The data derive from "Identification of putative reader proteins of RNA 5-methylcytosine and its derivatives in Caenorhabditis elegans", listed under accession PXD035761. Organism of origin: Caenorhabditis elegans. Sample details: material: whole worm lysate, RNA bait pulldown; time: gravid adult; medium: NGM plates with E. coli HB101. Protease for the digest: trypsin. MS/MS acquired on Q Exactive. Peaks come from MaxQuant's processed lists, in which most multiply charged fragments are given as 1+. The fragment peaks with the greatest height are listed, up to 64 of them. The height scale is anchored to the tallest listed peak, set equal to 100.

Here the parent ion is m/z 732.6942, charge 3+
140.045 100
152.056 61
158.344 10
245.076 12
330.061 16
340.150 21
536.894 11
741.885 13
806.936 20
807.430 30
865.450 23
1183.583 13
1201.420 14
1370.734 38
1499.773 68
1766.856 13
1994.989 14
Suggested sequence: (-17.03)-QLDEDIENEVVQIGWNRR
Est. probability: 60%
Assigned peaks: 340.150 b_3; 741.885 y_12-17^2; 806.936 y_13^2; 807.430 y_13^2 13C; 1370.734 y_11; 1499.773 y_12